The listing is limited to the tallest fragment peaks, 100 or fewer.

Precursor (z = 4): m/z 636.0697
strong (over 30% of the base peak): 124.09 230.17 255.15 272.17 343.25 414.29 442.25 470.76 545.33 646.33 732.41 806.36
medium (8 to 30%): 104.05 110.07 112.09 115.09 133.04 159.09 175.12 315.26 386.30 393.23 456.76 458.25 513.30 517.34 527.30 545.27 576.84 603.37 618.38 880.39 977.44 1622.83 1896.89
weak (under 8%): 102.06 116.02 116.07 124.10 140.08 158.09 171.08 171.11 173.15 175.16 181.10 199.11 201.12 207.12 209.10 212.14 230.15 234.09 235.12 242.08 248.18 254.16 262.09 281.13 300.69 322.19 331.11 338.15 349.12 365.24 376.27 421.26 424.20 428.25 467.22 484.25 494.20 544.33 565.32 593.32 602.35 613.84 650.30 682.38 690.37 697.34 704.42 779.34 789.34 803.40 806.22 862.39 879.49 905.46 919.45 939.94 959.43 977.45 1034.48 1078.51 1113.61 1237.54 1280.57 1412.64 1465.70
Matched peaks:
| m/z | ion |
|---|---|
| 414.29 | b2 |
| 545.33 | b3 |
| 230.17 | intact tag |
| 255.15 | y2-NH3 |
| 806.36 | y6 |
| 272.17 | y2 |
| 646.33 | y5 |
| 343.25 | b1 |
| 159.09 | W immonium |
| 104.05 | M immonium |
| 175.12 | y1 |
| 1622.83 | b13 |
| 133.04 | C(cam) immonium |
| 315.26 | a1 |
| 110.07 | H immonium |
| 458.25 | y3 |
| 517.34 | a3 |
| 386.30 | a2 |
| 112.09 | R-NH3 immonium |
| 919.45 | y7 |
| 1034.48 | y8 |
| 171.11 | int. TP-CO |
| 484.25 | int. PTER |
| 803.40 | b13-NH3(2+) |
| 331.11 | int. C[+57.0215]TS-H2O |
| 235.12 | int. PH |
| 349.12 | int. C[+57.0215]TS |
| 102.06 | E immonium |
| 262.09 | int. C[+57.0215]T |
| 158.09 | y1-NH3 |
| 613.84 | b9(2+) |
| 1412.64 | y12 |
| 181.10 | int. TP-H2O |
| 254.16 | y2-H2O |
| 234.09 | int. C[+57.0215]T-CO |
| 682.38 | b10(2+) |
| 789.34 | y6-NH3 |
| 199.11 | int. TP |
| 565.32 | b8(2+) |
| 207.12 | int. PH-CO |
| 939.94 | y16-NH3(2+) |
Ranked matches: {"[+229.1629]-LAMTPTERPHGSDIC[+57.0215]TSWPR": "near certain, 99%"}
Mods: a TMT 6/10/11-plex tag on the N-terminus and carbamidomethylation on C15
Theoretical neutral mass: 2540.2467 Da
Precursor mass error: +1.2 ppm
Explained intensity: 52%
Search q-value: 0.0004
Protein match: Serine/threonine-protein kinase Nek9 (NEK9, Q8TD19)
Protein positions: 682-701
Taxon: Homo sapiens
Neutral mass: 2540.250 Da
Stretches of unproven order: T4-R8, G11-S12, T16-S17

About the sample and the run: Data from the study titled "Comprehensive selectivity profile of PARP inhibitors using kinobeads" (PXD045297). The sample originates from Homo sapiens. Experimental condition: material: lysate mix of HEK293, K-562, HepG2 cells and placenta; method: kinobeads pull-down, TMT labelled. The peptides result from digestion with trypsin.